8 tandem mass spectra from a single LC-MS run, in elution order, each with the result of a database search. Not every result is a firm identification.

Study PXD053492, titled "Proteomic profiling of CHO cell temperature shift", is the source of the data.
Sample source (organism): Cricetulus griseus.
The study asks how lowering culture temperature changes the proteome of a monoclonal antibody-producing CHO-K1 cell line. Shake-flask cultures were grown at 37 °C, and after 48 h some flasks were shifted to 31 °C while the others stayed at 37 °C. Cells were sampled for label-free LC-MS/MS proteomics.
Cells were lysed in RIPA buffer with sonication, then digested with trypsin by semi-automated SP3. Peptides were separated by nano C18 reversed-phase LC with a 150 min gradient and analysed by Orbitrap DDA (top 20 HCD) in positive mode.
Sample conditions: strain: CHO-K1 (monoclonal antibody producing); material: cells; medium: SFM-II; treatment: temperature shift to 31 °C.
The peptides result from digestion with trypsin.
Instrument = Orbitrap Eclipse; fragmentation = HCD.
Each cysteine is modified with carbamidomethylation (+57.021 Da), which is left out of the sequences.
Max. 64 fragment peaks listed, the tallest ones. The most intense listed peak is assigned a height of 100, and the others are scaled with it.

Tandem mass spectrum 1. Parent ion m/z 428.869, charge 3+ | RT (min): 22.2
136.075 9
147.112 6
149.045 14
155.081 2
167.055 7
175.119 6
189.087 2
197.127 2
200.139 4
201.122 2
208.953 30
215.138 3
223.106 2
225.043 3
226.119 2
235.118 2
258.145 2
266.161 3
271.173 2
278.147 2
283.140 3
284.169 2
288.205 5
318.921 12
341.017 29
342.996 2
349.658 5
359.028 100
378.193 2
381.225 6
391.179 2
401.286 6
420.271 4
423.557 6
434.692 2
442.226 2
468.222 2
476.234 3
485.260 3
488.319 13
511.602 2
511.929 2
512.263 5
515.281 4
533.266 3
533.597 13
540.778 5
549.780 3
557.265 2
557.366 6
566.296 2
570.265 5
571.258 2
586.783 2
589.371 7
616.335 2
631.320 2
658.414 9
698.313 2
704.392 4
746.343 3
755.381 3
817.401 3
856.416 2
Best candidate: GPQNAADSYPHK (prob. 90%)
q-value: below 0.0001
Annotated peaks: 136.075 is Imm-Y, 147.112 is y1, 155.081 is b2, 283.140 is b3, 284.169 is y2, 381.225 is y3, 468.222 is b5, 631.320 is y5, 746.343 is y6
Probably co-isolated: HKSETDTSLIR [z=3] - 175.119 is y1, 266.161 is b2, 288.205 is y2, 401.286 is y3, 488.319 is y4, 698.313 is b6, 704.392 is y6

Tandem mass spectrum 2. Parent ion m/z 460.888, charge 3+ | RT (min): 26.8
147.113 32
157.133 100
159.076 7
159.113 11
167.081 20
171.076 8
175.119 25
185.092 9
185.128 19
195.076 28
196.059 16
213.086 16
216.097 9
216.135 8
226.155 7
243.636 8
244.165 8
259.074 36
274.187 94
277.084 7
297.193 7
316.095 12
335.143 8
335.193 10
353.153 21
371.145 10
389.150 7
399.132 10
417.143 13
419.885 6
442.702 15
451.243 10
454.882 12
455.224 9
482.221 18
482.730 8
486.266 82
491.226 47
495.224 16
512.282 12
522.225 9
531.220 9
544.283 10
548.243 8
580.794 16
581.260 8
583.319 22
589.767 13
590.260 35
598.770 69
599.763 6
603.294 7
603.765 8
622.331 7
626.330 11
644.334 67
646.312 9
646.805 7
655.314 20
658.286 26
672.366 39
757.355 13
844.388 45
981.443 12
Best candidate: ALTNHSVYCSTK (prob. 99%)
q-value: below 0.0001
Annotated peaks: 147.113 is y1, 157.133 is a2, 185.128 is b2, 335.193 is y3, 454.882 is p-H2O 3+, 482.221 is y8-H2O 2+, 491.226 is y8 2+, 495.224 is y4, 548.243 is y9 2+, 589.767 is y10-H2O 2+, 590.260 is y10-NH3 2+, 598.770 is y10 2+, 646.312 is y11-H2O 2+, 646.805 is y11-NH3 2+, 655.314 is y11 2+, 658.286 is y5, 757.355 is y6, 844.388 is y7, 981.443 is y8

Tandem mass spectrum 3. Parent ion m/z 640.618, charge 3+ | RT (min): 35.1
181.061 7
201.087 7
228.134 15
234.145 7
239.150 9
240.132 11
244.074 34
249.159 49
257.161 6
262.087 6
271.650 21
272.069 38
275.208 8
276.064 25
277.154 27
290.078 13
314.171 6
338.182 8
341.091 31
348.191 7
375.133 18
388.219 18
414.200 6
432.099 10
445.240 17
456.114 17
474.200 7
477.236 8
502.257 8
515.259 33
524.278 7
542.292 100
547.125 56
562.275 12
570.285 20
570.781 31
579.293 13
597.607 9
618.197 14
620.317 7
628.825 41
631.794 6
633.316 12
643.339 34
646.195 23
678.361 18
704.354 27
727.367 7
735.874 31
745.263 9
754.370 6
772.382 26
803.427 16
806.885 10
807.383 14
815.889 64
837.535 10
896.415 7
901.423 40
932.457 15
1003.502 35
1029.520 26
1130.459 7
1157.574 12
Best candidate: ECCDVVQKEETPGPGSK (prob. 99%)
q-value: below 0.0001
Annotated peaks: 228.134 is internal VQ, 234.145 is y2, 257.161 is internal QK, 262.087 is a2, 271.650 is y6 2+, 272.069 is b2-H2O, 276.064 is internal CD, 290.078 is b2, 314.171 is internal DVV, 375.133 is internal CDV, 388.219 is y4, 432.099 is b3-H2O, 445.240 is y5, 474.200 is internal CDVV, 515.259 is y10 2+, 524.278 is y6-H2O, 542.292 is y6, 547.125 is b4-H2O, 570.285 is y11-H2O 2+, 570.781 is y11-NH3 2+, 579.293 is y11 2+, 597.607 is y16 3+, 620.317 is y12-NH3 2+, 628.825 is y12 2+, 643.339 is y7, 646.195 is b5-H2O, 678.361 is y13 2+, 727.367 is y14-NH3 2+, 735.874 is y14 2+, 745.263 is b6-H2O, 754.370 is y8-H2O, 772.382 is y8, 806.885 is y15-H2O 2+, 807.383 is y15-NH3 2+, 815.889 is y15 2+, 901.423 is y9, 1029.520 is y10, 1130.459 is b9-H2O, 1157.574 is y11
Probably co-isolated: YLAEVAAGDDKK [z=2] - 275.208 is y2, 277.154 is b2, 348.191 is b3, 477.236 is b4, 633.316 is y6, 704.354 is y7, 803.427 is y8, 1003.502 is y10

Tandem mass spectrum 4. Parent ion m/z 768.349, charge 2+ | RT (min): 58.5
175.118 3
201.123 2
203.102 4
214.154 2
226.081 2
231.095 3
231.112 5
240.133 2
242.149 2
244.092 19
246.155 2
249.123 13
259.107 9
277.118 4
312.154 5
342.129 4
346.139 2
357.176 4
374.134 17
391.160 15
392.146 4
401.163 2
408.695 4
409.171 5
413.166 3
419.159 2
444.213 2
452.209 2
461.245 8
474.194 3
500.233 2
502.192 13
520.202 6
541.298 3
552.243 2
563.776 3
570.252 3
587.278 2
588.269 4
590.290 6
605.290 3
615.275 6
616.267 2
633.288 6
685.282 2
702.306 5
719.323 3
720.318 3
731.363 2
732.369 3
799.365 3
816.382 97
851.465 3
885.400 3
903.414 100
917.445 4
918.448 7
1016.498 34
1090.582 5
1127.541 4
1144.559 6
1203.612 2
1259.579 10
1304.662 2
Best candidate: EFDQLSPEESQAR (prob. 99%)
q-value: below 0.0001
Annotated peaks: 175.118 is y1, 201.123 is internal LS, 214.154 is internal QL-CO, 242.149 is internal QL, 244.092 is internal DQ, 246.155 is y2, 249.123 is a2, 259.107 is b2-H2O, 277.118 is b2, 357.176 is internal DQL, 374.134 is b3-H2O, 391.160 is internal FDQ, 392.146 is b3, 408.695 is y7 2+, 452.209 is y8 2+, 461.245 is y4, 502.192 is b4-H2O, 520.202 is b4, 563.776 is y10-H2O 2+, 590.290 is y5, 605.290 is a5, 615.275 is b5-H2O, 633.288 is b5, 702.306 is b6-H2O, 719.323 is y6, 720.318 is b6, 799.365 is b7-H2O, 816.382 is y7, 885.400 is y8-H2O, 903.414 is y8, 1016.498 is y9, 1144.559 is y10, 1259.579 is y11

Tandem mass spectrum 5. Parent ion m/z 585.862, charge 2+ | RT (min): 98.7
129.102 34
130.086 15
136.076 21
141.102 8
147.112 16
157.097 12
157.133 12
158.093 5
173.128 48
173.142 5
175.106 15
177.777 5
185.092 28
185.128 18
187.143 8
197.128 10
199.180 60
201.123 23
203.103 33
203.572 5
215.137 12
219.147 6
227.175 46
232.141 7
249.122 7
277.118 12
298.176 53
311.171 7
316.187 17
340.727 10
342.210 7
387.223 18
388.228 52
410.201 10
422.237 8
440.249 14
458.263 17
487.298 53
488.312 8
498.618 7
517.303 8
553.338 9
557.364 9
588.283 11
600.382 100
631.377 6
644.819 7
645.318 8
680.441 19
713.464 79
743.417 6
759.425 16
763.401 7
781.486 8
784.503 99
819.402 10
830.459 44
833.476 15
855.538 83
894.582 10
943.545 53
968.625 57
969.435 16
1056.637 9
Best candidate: TTLAAIIVGVGR (prob. 99%)
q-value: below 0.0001
Annotated peaks: 129.102 is internal VG-CO, 157.097 is internal VG, 157.133 is internal LA-CO, 158.093 is y1-NH3, 175.106 is a2, 185.092 is b2-H2O, 185.128 is internal LA, 187.143 is internal TL-CO, 197.128 is internal TL-H2O, 199.180 is internal II-CO, 203.103 is b2, 215.137 is internal TL, 227.175 is internal II, 232.141 is y2, 298.176 is b3-H2O, 316.187 is b3, 387.223 is b4, 388.228 is y4, 440.249 is b5-H2O, 458.263 is b5, 487.298 is y5, 553.338 is b6-H2O, 600.382 is y6, 713.464 is y7, 784.503 is y8, 855.538 is y9, 968.625 is y10

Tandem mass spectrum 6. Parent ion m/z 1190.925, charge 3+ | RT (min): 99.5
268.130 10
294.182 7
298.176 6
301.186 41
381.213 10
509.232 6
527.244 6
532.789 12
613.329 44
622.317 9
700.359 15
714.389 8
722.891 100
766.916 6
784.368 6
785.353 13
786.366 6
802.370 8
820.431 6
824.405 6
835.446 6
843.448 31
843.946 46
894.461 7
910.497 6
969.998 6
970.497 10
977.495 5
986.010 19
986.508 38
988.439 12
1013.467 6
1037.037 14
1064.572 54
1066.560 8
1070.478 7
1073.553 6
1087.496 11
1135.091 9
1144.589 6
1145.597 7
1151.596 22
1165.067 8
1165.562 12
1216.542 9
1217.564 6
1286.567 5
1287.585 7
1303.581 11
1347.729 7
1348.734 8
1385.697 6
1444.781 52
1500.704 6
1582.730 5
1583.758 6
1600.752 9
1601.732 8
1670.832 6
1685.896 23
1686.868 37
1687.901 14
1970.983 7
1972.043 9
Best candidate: AMVADNSIGEVESPVTPSTPGSPPVSPGPLSPGGTPGK (prob. 90%)
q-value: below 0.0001
Annotated peaks: 294.182 is internal PPV, 298.176 is internal PVT, 301.186 is y3, 381.213 is internal SPPV, 527.244 is internal PSTPGS, 532.789 is y12 2+, 613.329 is y7, 700.359 is y8, 722.891 is y16 2+, 784.368 is b8-H2O, 785.353 is b8-NH3, 802.370 is b8, 843.448 is y19 2+, 843.946 is y19 2+ isotope, 910.497 is y10, 977.495 is y22-NH3 2+, 986.010 is y22 2+, 986.508 is y22 2+ isotope, 988.439 is b10, 1064.572 is y12, 1070.478 is b11-NH3, 1087.496 is b11, 1151.596 is y13, 1216.542 is b12, 1286.567 is b13-NH3, 1303.581 is b13, 1347.729 is y15, 1348.734 is y15 isotope, 1444.781 is y16, 1582.730 is b16-H2O, 1600.752 is b16, 1685.896 is y19

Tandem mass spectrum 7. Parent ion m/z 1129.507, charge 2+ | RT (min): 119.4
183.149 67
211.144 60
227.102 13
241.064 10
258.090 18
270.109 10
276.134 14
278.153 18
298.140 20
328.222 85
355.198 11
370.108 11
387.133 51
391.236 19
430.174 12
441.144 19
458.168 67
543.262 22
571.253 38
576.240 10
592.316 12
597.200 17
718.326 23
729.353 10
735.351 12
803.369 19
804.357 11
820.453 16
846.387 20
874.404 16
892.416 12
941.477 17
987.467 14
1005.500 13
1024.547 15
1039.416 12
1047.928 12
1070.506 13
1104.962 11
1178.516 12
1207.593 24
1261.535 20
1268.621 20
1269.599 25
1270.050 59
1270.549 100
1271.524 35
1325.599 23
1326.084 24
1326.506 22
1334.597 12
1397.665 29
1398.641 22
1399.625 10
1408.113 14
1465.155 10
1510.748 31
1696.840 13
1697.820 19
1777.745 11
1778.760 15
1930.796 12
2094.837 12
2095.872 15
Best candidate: GGTGASYNLAIEEACTYGDPIV (prob. 60%) / something unlisted (prob. 40%)
Annotated peaks: 328.222 is y3, 576.240 is b7-H2O, 803.369 is b9-H2O, 804.357 is b9-NH3, 874.404 is b10-H2O, 892.416 is b10, 1005.500 is b11, 1334.597 is b14, 1930.796 is b19
Probably co-isolated: LSATSTWLEDEGFGATTVMLK [z=2] - 391.236 is y3, 820.453 is y8, 1024.547 is y10, 1268.621 is y12, 1397.665 is y13, 1510.748 is y14

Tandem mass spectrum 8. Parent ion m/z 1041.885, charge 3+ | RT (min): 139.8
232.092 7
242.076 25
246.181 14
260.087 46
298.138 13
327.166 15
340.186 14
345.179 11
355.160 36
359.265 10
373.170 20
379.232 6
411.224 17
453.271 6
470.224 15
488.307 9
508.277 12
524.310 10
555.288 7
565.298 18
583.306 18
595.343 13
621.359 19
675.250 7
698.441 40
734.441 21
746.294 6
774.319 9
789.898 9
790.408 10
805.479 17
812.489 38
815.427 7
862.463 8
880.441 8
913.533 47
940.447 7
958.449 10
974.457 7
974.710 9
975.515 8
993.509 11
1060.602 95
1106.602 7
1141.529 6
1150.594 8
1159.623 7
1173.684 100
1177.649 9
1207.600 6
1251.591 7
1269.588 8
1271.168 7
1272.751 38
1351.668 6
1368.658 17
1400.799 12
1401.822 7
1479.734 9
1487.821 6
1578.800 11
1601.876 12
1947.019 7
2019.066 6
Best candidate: DGSIPLPAEILAGGCAGGSQVIFTNPLEIVK (prob. 99%)
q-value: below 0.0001
Annotated peaks: 232.092 is a3, 242.076 is b3-H2O, 246.181 is y2, 260.087 is b3, 298.138 is internal PAE, 340.186 is internal PLE, 345.179 is a4, 355.160 is b4-H2O, 359.265 is y3, 373.170 is b4, 379.232 is internal PLPA, 411.224 is internal LPAE, 453.271 is internal PLEI, 470.224 is b5, 488.307 is y4, 508.277 is internal PLPAE, 524.310 is internal PAEIL, 565.298 is b6-H2O, 583.306 is b6, 595.343 is internal PAEILA, 621.359 is internal PLPAEI, 698.441 is y6, 812.489 is y7, 880.441 is b9, 913.533 is y8, 975.515 is b10-H2O, 993.509 is b10, 1060.602 is y9, 1106.602 is b11, 1159.623 is b12-H2O, 1173.684 is y10, 1177.649 is b12, 1271.168 is y25 2+, 1272.751 is y11, 1400.799 is y12, 1487.821 is y13, 1601.876 is y15, 1947.019 is y19